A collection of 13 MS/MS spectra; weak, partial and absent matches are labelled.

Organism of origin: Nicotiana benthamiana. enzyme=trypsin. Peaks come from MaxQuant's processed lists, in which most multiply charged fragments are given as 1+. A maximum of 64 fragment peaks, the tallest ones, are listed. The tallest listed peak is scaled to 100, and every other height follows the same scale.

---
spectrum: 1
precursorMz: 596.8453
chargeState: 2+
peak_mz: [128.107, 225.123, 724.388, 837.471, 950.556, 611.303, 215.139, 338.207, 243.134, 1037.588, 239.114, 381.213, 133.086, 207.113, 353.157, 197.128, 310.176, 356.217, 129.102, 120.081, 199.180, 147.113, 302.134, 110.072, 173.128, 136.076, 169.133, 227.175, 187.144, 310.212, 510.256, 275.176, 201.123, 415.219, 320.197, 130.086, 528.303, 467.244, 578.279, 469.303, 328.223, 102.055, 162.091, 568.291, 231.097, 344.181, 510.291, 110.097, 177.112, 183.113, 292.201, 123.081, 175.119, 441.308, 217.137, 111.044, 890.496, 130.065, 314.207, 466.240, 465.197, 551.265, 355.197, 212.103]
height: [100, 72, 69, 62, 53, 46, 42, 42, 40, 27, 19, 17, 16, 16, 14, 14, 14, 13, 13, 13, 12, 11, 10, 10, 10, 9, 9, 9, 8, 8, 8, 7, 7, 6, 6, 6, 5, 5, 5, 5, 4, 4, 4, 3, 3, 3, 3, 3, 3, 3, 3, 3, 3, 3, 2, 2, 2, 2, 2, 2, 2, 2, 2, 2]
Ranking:
1) ELLLLQGNHR: 0.50
Peaks accounted for:
- a(1), 102.055
- immonium H, 110.072
- y(1), 175.119
- internal-LL-CO, 199.180
- a(2), 215.139
- b(2)-H2O, 225.123
- internal-LL, 227.175
- b(2), 243.134
- a(3), 328.223
- b(3)-H2O, 338.207
- b(3), 356.217
- a(4), 441.308
- b(4), 469.303
- y(5), 611.303
- y(6), 724.388
- y(7), 837.471
- y(8), 950.556

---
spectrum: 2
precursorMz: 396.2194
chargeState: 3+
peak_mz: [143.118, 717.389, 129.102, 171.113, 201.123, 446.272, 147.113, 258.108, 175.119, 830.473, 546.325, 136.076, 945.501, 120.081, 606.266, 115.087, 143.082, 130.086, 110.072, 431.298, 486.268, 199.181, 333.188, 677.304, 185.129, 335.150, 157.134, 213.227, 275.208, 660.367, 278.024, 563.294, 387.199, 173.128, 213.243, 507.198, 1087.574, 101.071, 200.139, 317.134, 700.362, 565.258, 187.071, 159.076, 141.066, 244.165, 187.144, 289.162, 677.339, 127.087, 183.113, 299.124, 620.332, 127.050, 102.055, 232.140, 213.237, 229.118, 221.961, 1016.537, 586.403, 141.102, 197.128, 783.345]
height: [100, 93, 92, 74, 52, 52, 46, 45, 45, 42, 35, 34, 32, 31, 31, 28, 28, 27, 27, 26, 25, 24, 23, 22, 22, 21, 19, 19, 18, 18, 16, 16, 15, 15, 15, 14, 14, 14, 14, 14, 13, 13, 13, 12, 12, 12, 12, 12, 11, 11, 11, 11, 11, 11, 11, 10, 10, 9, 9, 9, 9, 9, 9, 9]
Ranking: no peptide assigned

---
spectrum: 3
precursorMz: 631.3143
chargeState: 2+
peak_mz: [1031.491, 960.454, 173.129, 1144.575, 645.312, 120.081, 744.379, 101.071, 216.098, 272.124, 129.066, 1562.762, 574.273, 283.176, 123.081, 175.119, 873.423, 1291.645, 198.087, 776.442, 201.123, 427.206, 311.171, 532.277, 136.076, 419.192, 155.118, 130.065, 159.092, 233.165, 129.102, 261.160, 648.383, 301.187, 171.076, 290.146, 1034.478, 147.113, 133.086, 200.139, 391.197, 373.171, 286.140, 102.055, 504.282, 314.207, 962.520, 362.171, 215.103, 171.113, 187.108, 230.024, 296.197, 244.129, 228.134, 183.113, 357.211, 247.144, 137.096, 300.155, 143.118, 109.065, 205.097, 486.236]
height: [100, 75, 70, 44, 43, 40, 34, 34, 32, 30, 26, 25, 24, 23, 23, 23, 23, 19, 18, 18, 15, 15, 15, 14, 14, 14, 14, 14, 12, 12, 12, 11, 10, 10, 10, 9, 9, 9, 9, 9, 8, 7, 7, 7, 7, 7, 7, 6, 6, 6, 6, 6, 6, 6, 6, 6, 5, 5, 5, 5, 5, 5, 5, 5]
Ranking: unassigned

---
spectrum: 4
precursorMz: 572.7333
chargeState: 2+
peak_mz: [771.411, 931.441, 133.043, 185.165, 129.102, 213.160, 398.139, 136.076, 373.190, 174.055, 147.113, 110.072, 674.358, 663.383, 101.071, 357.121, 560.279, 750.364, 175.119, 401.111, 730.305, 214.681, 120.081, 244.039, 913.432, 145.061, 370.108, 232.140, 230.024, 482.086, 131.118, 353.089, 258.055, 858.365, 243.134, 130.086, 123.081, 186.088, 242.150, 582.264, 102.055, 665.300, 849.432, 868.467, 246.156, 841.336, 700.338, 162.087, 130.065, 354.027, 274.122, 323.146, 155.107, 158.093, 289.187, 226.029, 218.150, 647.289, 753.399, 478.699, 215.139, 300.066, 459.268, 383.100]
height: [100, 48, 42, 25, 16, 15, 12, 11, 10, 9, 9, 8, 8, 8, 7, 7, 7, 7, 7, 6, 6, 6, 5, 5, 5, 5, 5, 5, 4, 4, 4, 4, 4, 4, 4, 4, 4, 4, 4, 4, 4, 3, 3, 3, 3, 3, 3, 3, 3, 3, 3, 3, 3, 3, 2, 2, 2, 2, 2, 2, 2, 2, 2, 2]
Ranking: unassigned

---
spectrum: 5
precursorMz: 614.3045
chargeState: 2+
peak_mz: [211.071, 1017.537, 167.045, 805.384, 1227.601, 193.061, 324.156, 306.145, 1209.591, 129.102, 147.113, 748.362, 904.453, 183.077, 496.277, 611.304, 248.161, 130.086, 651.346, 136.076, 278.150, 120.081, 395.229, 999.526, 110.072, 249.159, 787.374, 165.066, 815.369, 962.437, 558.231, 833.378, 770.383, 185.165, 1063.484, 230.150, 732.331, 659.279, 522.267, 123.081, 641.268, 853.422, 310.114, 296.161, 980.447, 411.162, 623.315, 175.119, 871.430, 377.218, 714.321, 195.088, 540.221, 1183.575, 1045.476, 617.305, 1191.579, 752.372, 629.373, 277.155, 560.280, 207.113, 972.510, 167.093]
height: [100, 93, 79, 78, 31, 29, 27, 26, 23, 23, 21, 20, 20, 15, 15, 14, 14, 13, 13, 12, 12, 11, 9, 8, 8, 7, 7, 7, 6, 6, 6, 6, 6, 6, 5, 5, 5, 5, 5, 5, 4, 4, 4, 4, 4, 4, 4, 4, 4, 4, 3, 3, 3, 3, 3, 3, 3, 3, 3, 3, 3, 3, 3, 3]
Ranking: no confident match

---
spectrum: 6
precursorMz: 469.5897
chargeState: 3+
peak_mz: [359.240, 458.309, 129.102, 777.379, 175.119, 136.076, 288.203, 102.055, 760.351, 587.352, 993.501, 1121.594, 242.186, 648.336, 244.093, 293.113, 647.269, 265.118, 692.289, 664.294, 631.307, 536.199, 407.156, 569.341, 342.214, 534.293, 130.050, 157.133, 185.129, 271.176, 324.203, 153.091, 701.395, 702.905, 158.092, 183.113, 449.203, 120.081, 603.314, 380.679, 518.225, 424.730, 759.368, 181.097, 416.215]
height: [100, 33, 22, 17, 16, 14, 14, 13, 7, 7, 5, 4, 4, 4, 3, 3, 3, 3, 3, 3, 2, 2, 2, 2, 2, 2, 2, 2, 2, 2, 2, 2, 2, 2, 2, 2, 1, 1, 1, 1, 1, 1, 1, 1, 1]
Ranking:
1) (pyro)-QPKKSHMEVALR: 0.90
Molecular formula: C61H103N19O17S | From protein: Uncharacterized mitochondrial protein AtMg00810-like (LOC107770512, A0A1S3XZF5) | Position in protein: 127-138
Peaks accounted for:
- immonium E, 102.055
- internal-AL-CO, 157.133
- y(1)-NH3, 158.092
- y(1), 175.119
- a(2), 181.097
- internal-AL, 185.129
- y(2)-NH3, 271.176
- y(2), 288.203
- y(3)-NH3, 342.214
- y(3), 359.240
- y(4), 458.309
- y(5)-H2O, 569.341
- y(5), 587.352

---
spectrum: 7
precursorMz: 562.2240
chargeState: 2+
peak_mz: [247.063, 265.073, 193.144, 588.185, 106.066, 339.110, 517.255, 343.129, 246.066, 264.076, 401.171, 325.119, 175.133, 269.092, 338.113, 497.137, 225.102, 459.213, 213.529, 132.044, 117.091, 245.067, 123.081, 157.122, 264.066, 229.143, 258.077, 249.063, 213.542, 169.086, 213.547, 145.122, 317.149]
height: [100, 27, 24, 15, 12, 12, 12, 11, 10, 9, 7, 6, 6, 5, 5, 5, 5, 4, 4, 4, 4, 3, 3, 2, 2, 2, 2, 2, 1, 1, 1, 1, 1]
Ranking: no confident match

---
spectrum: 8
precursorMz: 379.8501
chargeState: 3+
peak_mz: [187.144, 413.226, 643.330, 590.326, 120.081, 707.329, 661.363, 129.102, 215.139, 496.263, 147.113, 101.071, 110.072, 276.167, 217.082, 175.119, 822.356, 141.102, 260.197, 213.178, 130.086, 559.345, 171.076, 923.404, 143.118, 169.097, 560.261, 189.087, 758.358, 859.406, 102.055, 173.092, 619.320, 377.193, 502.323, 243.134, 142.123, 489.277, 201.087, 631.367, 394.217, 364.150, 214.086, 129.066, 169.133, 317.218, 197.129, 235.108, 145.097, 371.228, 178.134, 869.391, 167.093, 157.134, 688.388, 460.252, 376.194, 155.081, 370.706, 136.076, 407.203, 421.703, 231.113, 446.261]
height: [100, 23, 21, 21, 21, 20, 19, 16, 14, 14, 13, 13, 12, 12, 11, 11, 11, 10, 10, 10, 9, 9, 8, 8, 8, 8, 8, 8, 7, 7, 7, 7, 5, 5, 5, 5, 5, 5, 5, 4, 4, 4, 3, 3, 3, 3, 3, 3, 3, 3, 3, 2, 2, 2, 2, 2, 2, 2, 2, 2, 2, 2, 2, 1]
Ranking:
1) TLTDFM(ox)HTR: 0.99
Molecular formula: C48H76N14O16S
Peaks accounted for:
- immonium H, 110.072
- immonium F, 120.081
- y(1), 175.119
- a(2), 187.144
- internal-TD-CO, 189.087
- b(2)-H2O, 197.129
- b(2), 215.139
- internal-TD, 217.082
- y(2), 276.167
- internal-TDF, 364.150
- y(3), 413.226
- y(4)-CH4SO, 496.263
- y(4), 560.261
- y(5)-CH4SO, 643.330
- y(5), 707.329
- y(6)-CH4SO, 758.358
- y(6), 822.356
- y(7)-CH4SO, 859.406
- y(7), 923.404

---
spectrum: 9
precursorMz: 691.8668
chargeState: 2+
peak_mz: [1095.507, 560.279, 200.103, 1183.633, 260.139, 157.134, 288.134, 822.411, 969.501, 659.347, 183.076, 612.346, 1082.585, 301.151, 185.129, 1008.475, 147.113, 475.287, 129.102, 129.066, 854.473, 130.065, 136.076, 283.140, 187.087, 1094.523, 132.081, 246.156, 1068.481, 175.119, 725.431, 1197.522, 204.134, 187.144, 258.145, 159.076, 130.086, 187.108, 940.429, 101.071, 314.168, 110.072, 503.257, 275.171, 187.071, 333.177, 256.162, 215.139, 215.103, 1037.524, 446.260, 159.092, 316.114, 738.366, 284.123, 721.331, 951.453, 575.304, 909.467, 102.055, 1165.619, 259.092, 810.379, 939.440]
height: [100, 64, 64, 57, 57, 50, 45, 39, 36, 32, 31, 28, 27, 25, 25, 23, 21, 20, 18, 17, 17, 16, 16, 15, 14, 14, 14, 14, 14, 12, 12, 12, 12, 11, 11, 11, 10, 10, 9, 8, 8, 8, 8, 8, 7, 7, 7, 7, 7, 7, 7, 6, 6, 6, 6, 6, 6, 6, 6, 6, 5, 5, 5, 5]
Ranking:
1) AQTLDELHSLQK: 0.99
Molecular formula: C59H99N17O21
Peaks accounted for:
- immonium Q, 101.071
- immonium E, 102.055
- immonium H, 110.072
- y(1)-H2O, 129.102
- y(1)-NH3, 130.086
- y(1), 147.113
- b(2)-NH3, 183.076
- b(2), 200.103
- y(2)-NH3, 258.145
- y(2), 275.171
- b(3)-H2O, 283.140
- b(3)-NH3, 284.123
- b(3), 301.151
- y(4), 475.287
- y(5), 612.346
- y(6), 725.431
- y(7), 854.473
- y(8), 969.501
- y(9), 1082.585
- y(10)-H2O, 1165.619
- y(10), 1183.633

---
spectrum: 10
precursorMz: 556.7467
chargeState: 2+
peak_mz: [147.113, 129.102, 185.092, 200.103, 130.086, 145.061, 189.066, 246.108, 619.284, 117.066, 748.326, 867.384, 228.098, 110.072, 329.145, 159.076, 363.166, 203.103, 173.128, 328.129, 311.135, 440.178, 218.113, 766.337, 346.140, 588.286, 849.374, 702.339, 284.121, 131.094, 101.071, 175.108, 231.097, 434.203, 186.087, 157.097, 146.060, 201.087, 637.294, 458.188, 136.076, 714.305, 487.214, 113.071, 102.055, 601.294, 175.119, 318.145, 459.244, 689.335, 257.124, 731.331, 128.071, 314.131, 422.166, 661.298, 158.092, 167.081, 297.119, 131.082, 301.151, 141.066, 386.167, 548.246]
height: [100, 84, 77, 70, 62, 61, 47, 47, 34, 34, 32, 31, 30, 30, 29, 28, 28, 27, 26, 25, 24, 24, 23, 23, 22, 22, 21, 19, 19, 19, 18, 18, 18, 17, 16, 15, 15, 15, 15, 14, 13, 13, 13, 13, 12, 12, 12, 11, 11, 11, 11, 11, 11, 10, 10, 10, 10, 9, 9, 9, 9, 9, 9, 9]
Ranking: no reliable match

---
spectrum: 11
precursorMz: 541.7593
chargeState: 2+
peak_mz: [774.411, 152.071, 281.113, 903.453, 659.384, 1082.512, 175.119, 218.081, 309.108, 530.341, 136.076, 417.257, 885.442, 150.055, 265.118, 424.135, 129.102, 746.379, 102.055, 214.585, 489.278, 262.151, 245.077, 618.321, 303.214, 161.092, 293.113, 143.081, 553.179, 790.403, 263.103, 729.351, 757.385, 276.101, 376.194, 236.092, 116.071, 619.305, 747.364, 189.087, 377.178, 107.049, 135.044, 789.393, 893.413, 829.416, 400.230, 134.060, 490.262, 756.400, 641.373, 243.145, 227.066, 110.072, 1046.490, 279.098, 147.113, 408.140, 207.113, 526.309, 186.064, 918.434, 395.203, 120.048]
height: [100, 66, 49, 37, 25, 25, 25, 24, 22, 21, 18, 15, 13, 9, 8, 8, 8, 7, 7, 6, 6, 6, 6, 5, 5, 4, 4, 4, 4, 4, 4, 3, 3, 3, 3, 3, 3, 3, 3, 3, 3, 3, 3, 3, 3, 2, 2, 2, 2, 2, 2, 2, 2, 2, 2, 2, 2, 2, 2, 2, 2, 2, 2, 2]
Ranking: no confident match

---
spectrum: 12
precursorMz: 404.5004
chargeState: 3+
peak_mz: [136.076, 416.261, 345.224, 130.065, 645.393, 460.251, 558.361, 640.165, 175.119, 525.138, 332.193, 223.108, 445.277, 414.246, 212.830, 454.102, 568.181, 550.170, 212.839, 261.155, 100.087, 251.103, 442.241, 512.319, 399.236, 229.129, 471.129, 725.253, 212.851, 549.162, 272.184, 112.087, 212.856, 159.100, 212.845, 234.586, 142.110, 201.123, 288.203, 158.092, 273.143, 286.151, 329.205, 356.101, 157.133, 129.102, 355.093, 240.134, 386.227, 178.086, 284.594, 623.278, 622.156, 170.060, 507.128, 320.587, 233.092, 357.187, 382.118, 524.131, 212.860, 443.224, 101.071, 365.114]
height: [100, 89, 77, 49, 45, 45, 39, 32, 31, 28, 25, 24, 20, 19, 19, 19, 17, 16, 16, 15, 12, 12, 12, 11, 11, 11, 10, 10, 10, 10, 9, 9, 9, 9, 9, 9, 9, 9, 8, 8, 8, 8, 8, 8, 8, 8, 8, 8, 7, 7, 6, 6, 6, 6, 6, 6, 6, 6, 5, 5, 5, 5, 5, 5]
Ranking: not identified

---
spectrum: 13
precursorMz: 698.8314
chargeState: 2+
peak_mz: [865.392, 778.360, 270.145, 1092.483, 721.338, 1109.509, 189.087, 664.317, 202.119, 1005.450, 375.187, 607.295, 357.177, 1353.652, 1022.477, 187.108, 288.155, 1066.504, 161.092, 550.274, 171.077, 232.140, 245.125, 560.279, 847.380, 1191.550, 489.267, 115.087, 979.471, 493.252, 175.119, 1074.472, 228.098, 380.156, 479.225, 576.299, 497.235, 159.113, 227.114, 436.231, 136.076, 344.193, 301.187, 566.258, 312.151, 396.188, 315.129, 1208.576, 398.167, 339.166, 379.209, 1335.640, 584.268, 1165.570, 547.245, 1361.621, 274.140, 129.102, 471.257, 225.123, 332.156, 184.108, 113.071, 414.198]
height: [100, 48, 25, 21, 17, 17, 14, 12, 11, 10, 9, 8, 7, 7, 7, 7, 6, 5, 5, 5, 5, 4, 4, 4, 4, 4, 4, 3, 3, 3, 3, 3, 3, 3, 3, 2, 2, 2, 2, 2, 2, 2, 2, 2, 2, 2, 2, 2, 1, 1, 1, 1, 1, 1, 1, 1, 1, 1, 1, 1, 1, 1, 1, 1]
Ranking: unidentified